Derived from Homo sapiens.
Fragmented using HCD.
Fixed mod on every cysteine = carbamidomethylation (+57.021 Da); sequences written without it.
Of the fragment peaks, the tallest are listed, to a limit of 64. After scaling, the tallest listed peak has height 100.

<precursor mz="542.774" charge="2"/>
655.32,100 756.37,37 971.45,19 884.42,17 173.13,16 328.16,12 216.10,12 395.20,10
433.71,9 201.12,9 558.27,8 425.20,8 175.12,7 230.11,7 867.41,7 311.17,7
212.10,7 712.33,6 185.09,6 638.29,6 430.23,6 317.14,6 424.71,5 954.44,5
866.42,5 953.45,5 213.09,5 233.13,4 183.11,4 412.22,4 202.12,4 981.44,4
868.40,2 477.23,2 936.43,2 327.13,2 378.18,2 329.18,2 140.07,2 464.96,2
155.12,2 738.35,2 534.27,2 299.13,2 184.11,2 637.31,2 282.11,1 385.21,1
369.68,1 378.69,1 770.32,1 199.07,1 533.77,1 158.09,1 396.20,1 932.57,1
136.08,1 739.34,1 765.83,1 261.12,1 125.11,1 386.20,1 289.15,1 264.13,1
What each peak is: 175.12 (y1 +R), 395.20 (y3 +GY), 558.27 (y4 +Y), 655.32 (y5 +P), 328.16 (y5(2+)), 756.37 (y6 +T), 378.69 (y6(2+)), 884.42 (y7 +Q), 971.45 (y8 +S), 201.12 (b2 +LS), 329.18 (b3 +Q), 430.23 (b4 +T), 158.09 (y1-NH3), 378.18 (y3-NH3), 638.29 (y5-NH3), 738.35 (y6-H2O), 739.34 (y6-NH3), 369.68 (y6-H2O(2+)), 866.42 (y7-H2O), 867.41 (y7-NH3), 433.71 (y7-H2O(2+)), 953.45 (y8-H2O), 954.44 (y8-NH3), 477.23 (y8-H2O(2+)), 183.11 (b2-H2O), 311.17 (b3-H2O), 412.22 (b4-H2O), 173.13 (a2), 533.77 (p-H2O(2+)), 202.12 (internal QT-CO), 212.10 (internal QT-H2O), 216.10 (internal SQ), 230.11 (internal QT), 233.13 (internal PY-CO), 261.12 (internal PY), 299.13 (internal SQT-H2O), 317.14 (internal SQT), 136.08 (immonium Y), 534.27 (p-H2O(2+) 13C)
Possible peptides: {"LSQTPYGYR": "very strong, 99%"}
Mods: none; Theoretical neutral mass: 1083.5349 Da; Explained intensity: 85%; Backbone bonds with an ion: 7 of 8; Source protein: Glutaminyl-peptide cyclotransferase (QPCT, Q16769); Residues: 110-118; Species: Homo sapiens; Stretches of unproven order: G7-Y8